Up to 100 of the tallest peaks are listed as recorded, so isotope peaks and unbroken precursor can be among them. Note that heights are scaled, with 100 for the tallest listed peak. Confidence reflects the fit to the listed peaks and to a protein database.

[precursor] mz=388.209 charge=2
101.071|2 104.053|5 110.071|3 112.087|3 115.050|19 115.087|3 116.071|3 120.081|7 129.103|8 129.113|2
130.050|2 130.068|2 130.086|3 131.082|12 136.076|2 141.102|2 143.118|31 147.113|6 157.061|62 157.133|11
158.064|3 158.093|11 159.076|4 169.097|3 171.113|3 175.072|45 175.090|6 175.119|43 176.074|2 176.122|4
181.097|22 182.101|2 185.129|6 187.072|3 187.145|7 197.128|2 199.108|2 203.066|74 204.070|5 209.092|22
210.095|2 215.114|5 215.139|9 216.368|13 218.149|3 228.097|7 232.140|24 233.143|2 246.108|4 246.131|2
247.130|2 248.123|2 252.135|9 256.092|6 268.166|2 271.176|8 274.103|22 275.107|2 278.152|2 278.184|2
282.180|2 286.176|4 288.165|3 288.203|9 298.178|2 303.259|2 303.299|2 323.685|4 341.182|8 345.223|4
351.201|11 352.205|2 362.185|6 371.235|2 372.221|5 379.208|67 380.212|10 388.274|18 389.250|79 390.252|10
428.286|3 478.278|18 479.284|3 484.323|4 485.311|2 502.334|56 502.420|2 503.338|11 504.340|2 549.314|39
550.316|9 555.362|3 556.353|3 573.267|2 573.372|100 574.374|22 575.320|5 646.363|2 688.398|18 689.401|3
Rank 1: EPAVFGR, very high, 99%
Formula: C35H54N10O10; Monoisotopic mass: 774.4024 Da; Bond coverage: 6 of 6; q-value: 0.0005; Protein match: Kelch repeat and BTB domain-containing protein 11 (KBTBD11, O94819); Measured neutral mass: 774.403 Da; Order not shown by the fragments: none
Peak annotations:
imm R-17 112.087
imm F 120.081
imm R 129.113
y1-17 158.093
y1 175.119
y1 M+1 176.122
a2 199.108
b2-18 209.092
b2-18 M+1 210.095
y2-17 215.114
y2 232.140
y2 M+1 233.143
int. PAV 268.166
y6^2+ 323.685
y3-17 362.185
y3 379.208
y3 M+1 380.212
y4 478.278
y4 M+1 479.284
y5 549.314
y5 M+1 550.316
y6 646.363

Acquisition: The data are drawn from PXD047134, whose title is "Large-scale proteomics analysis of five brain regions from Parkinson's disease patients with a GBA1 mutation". The sample was obtained from Homo sapiens. Conditions of this sample: material: brain tissue; clinical group: idiopathic Parkinson's disease. Peptides were generated by digestion with trypsin. The instrument was Q Exactive HF, and the fragmentation method was HCD.